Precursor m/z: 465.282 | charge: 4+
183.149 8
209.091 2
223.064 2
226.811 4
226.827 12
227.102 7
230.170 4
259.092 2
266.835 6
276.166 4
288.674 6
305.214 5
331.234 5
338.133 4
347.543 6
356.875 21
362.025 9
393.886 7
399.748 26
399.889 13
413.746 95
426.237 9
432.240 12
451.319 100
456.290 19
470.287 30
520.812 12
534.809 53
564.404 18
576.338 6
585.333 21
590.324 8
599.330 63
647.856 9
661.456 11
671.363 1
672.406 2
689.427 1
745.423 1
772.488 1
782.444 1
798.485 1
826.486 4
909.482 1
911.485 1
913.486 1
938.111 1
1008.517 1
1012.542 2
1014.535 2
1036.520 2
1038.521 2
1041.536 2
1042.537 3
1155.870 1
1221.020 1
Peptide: (tmtpro)-RDIHLEEPIK(tmtpro) (99%)
PTMs: a TMTpro tag on the N-terminus and a TMTpro tag on K10; Molecular formula: C71[13C]14H142N18[15N]4O23; Share of listed intensity explained: 74%; Source protein: Large ribosomal subunit protein bL9 (rplI, Q6MRP1); Position in protein: 112-121
Fragment assignments: 451.319 = y1, 413.746 = b4++, 599.330 = b7++, 534.809 = b6++, 470.287 = b5++, 356.875 = b6+++, 564.404 = y2, 399.889 = b7+++, 432.240 = b8+++, 661.456 = y3, 647.856 = b8++, 590.324 = b7-H2O++, 227.102 = int. EP, 288.674 = b2++, 576.338 = b2, 331.234 = y3++, 305.214 = cleaved tag, 276.166 = b4+++, 826.486 = b4, 209.091 = int. EP-H2O, 259.092 = int. EE, 672.406 = b3-NH3, 772.488 = y4-H2O, 798.485 = a4, 689.427 = b3

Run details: The sample was taken from Bdellovibrio bacteriovorus HD100. Sample details: strain: HD100 and K-12 MG1655; material: cell pellet; genotype: wild type; medium: Ca/HEPES buffer. Proteolysis was carried out with trypsin. The instrument used was Orbitrap Fusion Lumos.